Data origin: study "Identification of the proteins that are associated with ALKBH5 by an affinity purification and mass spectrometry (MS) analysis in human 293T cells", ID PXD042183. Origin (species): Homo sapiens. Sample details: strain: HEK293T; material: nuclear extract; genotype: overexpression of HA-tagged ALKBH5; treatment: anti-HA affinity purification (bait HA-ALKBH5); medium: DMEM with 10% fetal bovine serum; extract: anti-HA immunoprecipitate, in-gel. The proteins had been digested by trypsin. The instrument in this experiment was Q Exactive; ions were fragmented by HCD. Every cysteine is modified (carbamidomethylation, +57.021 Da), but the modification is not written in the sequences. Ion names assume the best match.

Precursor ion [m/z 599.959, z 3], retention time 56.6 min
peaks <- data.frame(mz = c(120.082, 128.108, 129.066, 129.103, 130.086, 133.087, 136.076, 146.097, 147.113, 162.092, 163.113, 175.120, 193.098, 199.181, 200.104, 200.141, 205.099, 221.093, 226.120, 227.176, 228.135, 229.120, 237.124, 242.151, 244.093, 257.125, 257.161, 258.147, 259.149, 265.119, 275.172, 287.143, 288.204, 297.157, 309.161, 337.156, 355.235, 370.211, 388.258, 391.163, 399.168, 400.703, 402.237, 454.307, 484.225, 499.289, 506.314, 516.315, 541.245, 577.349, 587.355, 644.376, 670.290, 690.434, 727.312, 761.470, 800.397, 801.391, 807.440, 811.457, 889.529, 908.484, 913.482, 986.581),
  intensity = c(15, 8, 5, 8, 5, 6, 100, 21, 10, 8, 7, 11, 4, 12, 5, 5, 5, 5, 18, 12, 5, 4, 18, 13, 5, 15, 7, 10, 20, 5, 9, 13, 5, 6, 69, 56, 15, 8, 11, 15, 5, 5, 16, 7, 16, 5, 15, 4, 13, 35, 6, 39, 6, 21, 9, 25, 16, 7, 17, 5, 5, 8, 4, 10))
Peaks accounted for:
147.113 → y1 +K
275.172 → y2 +Q
388.258 → y3 +L
516.315 → y4 +Q
587.355 → y5 +A
644.376 → y6 +G
807.440 → y7 +Y
908.484 → y8 +T
337.156 → b2 +[Delta:H(2)C(2)]-YF
484.225 → b3 +F
541.245 → b4 +G
670.290 → b5 +E
727.312 → b6 +G
129.103 → y1-H2O
130.086 → y1-NH3
257.161 → y2-H2O
258.147 → y2-NH3
499.289 → y4-NH3
162.092 → a1
309.161 → a2
129.066 → int(GA)
193.098 → int(GY-CO)
200.104 → int(AQ)
205.099 → int(FG)
221.093 → int(GY)
237.124 → int(YT-CO)
242.151 → int(QL)
244.093 → int(GEG)
257.125 → int(GAQ)
265.119 → int(YT)
370.211 → int(QLQ)
391.163 → int(FGEG)
120.082 → Imm-F
136.076 → Imm-Y
Hits:
1. [Delta:H(2)C(2)]-YFFGEGYTYGAQLQK [fairly high, 85%]
Mods: an acetaldehyde adduct on the N-terminus
Calculated monoisotopic mass: 1796.8410 Da
From protein: RNA demethylase ALKBH5 (ALKBH5, Q6P6C2)
Position in protein: 133-147
Stretches of unproven order: Y1-F2